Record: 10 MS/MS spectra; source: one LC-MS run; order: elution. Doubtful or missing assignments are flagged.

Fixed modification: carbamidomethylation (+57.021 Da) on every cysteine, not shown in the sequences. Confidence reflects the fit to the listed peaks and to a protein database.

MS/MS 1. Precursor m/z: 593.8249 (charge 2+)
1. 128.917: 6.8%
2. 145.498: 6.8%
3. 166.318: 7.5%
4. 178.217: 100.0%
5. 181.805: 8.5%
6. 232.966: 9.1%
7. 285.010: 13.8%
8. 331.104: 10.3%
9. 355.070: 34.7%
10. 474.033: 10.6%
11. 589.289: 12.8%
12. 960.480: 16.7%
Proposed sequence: LLK[GG]EAGEANK (0.60)
Identified fragments: 589.289 = y6, 960.480 = y8

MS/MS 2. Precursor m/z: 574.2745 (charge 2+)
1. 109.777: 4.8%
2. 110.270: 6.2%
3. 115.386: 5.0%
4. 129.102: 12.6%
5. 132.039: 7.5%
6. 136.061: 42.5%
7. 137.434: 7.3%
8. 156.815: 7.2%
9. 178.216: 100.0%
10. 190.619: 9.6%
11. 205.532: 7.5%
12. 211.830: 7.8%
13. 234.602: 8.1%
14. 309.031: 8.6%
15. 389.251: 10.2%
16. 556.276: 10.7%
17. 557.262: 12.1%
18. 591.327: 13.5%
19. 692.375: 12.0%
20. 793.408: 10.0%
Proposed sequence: [Gln->pyro-Glu]-QNETTAMK[GG]K (0.98)
Modified residues: cyclisation to pyroglutamate on the N-terminus and a diglycine remnant of ubiquitin on K8
Mass error: +0.5 ppm
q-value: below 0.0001
Source protein: Calcium-binding and coiled-coil domain-containing protein 2 (CALCOCO2, Q13137)
Identified fragments: 129.102 = y1-H2O, 389.251 = y2, 591.327 = y4, 692.375 = y5, 793.408 = y6

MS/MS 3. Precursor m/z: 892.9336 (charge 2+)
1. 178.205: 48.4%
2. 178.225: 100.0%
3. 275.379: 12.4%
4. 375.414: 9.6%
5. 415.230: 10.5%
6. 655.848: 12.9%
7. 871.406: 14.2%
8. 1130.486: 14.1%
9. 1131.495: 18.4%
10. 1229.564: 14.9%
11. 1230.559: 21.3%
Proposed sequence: VAASNIVQMK[GG]DDHDK (0.55); alternatively VAASNIVQMKDDHDK[GG] (0.05)
The peaks do not settle the modification site.
Identified fragments for the leading candidate: 871.406 = y6, 1130.486 = y8, 1131.495 = y8 isotope, 1229.564 = y9, 1230.559 = y9 isotope

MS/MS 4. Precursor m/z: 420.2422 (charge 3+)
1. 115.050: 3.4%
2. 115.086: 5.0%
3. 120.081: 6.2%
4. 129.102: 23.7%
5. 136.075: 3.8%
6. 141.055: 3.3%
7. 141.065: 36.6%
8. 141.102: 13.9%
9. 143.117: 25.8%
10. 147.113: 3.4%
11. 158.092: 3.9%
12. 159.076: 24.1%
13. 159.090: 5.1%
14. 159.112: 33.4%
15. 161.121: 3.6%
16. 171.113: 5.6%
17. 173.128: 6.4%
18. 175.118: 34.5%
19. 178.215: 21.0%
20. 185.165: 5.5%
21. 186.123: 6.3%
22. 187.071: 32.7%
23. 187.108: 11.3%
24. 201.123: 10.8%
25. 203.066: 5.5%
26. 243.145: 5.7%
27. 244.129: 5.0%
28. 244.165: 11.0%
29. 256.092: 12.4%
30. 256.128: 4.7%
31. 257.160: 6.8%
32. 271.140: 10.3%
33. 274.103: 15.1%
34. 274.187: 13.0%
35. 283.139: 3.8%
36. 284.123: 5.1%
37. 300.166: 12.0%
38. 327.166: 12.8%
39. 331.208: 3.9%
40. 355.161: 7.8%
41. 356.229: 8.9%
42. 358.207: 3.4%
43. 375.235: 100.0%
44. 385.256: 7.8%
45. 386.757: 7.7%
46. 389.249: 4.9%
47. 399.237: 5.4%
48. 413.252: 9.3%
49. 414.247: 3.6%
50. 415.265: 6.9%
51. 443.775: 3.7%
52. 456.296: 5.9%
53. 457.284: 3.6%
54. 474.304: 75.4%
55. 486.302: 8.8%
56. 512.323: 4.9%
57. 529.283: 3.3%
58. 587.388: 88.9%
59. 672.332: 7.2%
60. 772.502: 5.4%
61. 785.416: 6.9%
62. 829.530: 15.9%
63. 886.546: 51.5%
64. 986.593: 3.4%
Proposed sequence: ADSVGK[GG]LVTVR (0.99)
Modified residues: a diglycine remnant of ubiquitin on K6
Mass error: +0.5 ppm
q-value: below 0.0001
Source protein: DNA replication licensing factor MCM7 (MCM7, P33993)
Identified fragments: 158.092 = y1-NH3, 159.076 = a2, 159.112 = internal SV-CO, 173.128 = internal VT-CO, 175.118 = y1, 187.071 = b2, 187.108 = internal SV, 201.123 = internal VT, 203.066 = internal DS, 244.129 = internal SVG, 256.092 = b3-H2O, 257.160 = y2-NH3, 274.103 = b3, 274.187 = y2, 300.166 = internal GK[GG], 355.161 = b4-H2O, 356.229 = internal K[GG]L, 358.207 = y3-NH3, 375.235 = y3, 399.237 = internal VGK[GG], 413.252 = internal GK[GG]L, 415.265 = y6^2, 443.775 = y7^2, 456.296 = y4-H2O, 474.304 = y4, 512.323 = internal VGK[GG]L, 587.388 = y5, 672.332 = b6, 785.416 = b7, 829.530 = y6, 886.546 = y7

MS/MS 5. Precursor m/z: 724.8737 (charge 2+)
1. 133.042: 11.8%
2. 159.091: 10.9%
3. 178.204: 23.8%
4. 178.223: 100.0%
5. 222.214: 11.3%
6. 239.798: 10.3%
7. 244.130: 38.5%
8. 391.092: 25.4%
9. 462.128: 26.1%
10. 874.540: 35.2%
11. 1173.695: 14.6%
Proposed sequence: CDDAIITK[GG]ASIK (0.55); alternatively CDDAIITKASIK[GG] (0.35)
The peaks do not settle the modification site.
Source protein: Ubiquitin carboxyl-terminal hydrolase 22 (USP22, Q9UPT9)
Identified fragments for the leading candidate: 133.042 = a1, 391.092 = b3, 462.128 = b4, 874.540 = y7, 1173.695 = y10

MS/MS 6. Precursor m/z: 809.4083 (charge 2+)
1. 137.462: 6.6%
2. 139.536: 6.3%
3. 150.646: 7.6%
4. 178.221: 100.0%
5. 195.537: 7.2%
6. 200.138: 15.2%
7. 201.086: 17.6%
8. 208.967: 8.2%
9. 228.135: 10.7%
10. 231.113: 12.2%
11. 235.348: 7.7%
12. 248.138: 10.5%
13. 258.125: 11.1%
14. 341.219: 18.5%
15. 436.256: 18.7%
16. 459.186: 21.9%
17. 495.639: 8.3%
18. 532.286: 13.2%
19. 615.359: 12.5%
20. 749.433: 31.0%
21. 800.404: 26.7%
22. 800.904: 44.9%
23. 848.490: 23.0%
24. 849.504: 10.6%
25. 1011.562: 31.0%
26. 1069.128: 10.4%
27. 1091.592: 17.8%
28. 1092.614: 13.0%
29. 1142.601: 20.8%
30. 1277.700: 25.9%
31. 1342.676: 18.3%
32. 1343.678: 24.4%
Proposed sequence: QFAEMYVAK[GG]FAAK (0.95)
Modified residues: a diglycine remnant of ubiquitin on K9
Mass error: -0.0 ppm
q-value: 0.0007
Source protein: Elongation factor 2 (EEF2, P13639)
Identified fragments: 200.138 = y2-H2O, 201.086 = internal AE, 248.138 = a2, 258.125 = b2-H2O, 436.256 = y4, 459.186 = b4-NH3, 532.286 = internal AK[GG]FA, 749.433 = y6, 800.404 = precursor-H2O^2, 800.904 = precursor-NH3^2, 848.490 = y7, 1011.562 = y8, 1142.601 = y9, 1342.676 = y11, 1343.678 = y11 isotope

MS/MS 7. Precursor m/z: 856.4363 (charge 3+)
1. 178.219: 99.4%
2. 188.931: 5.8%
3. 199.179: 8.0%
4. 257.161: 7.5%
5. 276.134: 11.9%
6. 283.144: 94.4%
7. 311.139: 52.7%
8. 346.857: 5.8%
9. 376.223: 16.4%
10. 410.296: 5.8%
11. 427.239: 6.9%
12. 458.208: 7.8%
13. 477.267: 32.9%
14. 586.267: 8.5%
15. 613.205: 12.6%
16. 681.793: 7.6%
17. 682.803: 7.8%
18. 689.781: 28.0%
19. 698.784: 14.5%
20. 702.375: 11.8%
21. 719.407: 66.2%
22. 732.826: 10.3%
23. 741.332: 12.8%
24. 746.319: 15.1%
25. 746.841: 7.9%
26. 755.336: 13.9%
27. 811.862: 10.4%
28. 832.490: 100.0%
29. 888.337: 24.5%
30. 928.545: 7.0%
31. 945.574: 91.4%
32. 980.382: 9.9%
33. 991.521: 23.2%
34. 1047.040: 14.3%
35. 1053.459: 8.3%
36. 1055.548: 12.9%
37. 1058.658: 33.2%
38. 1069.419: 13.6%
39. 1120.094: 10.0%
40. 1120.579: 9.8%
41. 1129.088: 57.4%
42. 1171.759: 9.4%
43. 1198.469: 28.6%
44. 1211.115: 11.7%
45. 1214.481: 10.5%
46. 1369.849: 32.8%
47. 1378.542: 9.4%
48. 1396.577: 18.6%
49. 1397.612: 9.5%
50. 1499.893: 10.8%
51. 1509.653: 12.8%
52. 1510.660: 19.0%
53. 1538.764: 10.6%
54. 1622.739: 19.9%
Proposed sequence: FYFQCEGHEPTLLLIK[GG]TTQK (0.99)
Modified residues: a diglycine remnant of ubiquitin on K16
Mass error: -0.7 ppm
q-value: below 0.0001
Source protein: TBC1 domain family member 24 (TBC1D24, Q9ULP9)
Identified fragments: 257.161 = y2-H2O, 276.134 = internal FQ, 283.144 = a2, 311.139 = b2, 376.223 = y3, 458.208 = b3, 477.267 = y4, 586.267 = b4, 689.781 = b11-H2O^2, 698.784 = b11^2, 702.375 = y5-NH3, 719.407 = y5, 746.319 = b12-H2O^2, 755.336 = b12^2, 811.862 = b13^2, 832.490 = y6, 928.545 = y7-NH3, 945.574 = y7, 991.521 = y16^2, 1047.040 = y17-NH3^2, 1055.548 = y17^2, 1058.658 = y8, 1069.419 = b8, 1120.094 = y18-H2O^2, 1120.579 = y18-NH3^2, 1129.088 = y18^2, 1171.759 = y9, 1198.469 = b9, 1211.115 = b19^2, 1369.849 = y11, 1378.542 = b11-H2O, 1396.577 = b11, 1509.653 = b12, 1510.660 = b12 isotope, 1622.739 = b13

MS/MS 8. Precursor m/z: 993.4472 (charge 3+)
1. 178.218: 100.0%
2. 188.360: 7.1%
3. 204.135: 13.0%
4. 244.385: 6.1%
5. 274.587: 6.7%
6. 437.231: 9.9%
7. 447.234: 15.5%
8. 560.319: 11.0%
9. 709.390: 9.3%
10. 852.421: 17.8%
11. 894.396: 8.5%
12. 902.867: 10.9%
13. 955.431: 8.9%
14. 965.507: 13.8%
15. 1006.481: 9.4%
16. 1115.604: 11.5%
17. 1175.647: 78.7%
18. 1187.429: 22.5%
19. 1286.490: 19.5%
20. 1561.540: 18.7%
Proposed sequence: WLHCDACEDVCDK[GG]PLLYEIGWGK (0.90)
Modified residues: a diglycine remnant of ubiquitin on K13
Mass error: +0.0 ppm
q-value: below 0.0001
Source protein: Peptide-N(4)-(N-acetyl-beta-glucosaminyl)asparagine amidase (NGLY1, Q96IV0)
Identified fragments: 204.135 = y2, 437.231 = b3, 447.234 = y4, 560.319 = y5, 709.390 = y11^2, 852.421 = y7, 965.507 = y8, 1175.647 = y10, 1187.429 = b9, 1286.490 = b10, 1561.540 = b12

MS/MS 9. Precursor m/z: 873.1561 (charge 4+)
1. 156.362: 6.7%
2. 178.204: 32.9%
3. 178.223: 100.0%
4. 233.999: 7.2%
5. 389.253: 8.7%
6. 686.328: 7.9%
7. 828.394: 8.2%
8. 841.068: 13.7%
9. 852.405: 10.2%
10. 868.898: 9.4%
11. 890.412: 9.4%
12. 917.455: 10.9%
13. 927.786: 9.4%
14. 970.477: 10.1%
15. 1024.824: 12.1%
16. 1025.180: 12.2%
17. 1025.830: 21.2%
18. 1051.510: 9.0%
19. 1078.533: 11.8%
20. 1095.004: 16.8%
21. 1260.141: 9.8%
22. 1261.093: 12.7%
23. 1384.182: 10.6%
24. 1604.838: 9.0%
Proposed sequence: DGSGTYELFAFISHMGTSTMSGHYICHIK[GG]K (0.55); alternatively DGSGTYELFAFISHMGTSTMSGHYICHIKK[GG] (0.05)
The peaks do not settle the modification site.
Identified fragments for the leading candidate: 389.253 = y2, 868.898 = precursor-NH3^4, 917.455 = y15^2, 970.477 = y24^3, 1024.824 = y25^3, 1051.510 = y17^2, 1095.004 = y18^2

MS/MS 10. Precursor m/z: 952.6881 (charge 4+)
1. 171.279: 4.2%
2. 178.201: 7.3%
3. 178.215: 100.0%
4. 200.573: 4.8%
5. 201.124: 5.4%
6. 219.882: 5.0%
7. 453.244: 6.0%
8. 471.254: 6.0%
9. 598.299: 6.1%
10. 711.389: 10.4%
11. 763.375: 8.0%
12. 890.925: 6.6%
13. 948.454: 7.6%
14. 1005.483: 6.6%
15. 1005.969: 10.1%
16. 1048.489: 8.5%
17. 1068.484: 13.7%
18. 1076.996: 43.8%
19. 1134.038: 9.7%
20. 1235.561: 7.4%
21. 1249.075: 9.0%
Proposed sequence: EVK[GG]YEPFSFADDIGSNNCGYYDLQAVLTHQGR (0.60)
Identified fragments: 201.124 = a2, 453.244 = b3-H2O, 471.254 = b3, 598.299 = y5, 711.389 = y6, 763.375 = b5, 890.925 = y15^2, 1048.489 = y18^2, 1068.484 = y19-NH3^2, 1076.996 = y19^2

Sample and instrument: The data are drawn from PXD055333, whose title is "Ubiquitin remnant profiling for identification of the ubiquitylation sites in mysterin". The material is from Homo sapiens. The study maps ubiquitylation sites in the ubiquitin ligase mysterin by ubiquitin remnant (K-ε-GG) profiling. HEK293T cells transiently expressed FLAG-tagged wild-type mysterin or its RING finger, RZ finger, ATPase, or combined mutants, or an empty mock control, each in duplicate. Conditions of this sample: strain: HEK293T; material: cells; genotype: mysterin wild type overexpression; extract: K-ε-GG ubiquitin remnant peptide enrichment. Digest: trypsin. Fragmentation: HCD; instrument: Orbitrap Fusion Lumos.